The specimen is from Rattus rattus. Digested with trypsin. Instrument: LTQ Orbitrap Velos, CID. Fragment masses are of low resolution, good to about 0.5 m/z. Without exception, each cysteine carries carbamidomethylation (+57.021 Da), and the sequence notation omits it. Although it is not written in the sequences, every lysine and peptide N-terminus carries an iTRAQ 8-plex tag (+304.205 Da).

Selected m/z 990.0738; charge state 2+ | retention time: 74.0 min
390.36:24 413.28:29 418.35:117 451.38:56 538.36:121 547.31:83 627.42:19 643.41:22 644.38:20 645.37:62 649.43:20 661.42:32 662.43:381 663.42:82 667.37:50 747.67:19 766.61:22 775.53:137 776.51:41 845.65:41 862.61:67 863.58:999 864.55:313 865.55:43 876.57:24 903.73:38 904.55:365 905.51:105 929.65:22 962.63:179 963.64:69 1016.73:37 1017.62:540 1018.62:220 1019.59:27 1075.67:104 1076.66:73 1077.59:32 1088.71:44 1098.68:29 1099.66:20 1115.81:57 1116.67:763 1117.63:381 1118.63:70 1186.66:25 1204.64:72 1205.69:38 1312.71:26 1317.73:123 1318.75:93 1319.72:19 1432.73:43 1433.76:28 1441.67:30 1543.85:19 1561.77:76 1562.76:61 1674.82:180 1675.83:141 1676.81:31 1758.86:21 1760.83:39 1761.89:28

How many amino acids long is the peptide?
Its length is 12 residues.

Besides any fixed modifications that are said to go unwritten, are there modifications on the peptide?
The answer is no.

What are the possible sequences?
{"IEDLELVPVESK": "99%"}

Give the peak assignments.
863.58 [y5]; 1116.67 [b7]; 1017.62 [b6]; 662.43 [b3]; 1117.63 [b7 isotope]; 904.55 [b5]; 864.55 [y5 isotope]; 1018.62 [b6 isotope]; 962.63 [y6]; 775.53 [b4]; 1317.73 [y9]; 538.36 [y2]; 418.35 [b1]; 905.51 [b5 isotope]; 1075.67 [y7]; 1318.75 [y9 isotope]; 547.31 [b2]; 663.42 [b3 isotope]; 1561.77 [y11]; 1076.66 [y7 isotope]; 1204.64 [y8]; 963.64 [y6 isotope]; 645.37 [b3-NH3]; 1562.76 [y11 isotope]; 451.38 [y1]; 667.37 [y3]; 1088.71 [a7]; 1432.73 [y10]; 845.65 [y5-H2O]; 776.51 [b4 isotope]; 1205.69 [y8 isotope]; 1098.68 [b7-H2O]; 1433.76 [y10 isotope]; 1312.71 [b9]; 1186.66 [y8-H2O]; 390.36 [a1]; 876.57 [a5]; 766.61 [y4]; 649.43 [y3-H2O]; 1543.85 [y11-H2O]

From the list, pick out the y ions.
y1, y2, y3, y4, y5, y6, y7, y8, y9, y10 and y11.

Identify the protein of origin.
Villin-1 (Vil1, A6JVU7, Rattus norvegicus), residues 405 to 416.

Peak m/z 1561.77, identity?
Peak at m/z 1561.77, assigned y11: the last 11 residues (EDLELVPVESK), charge 1+.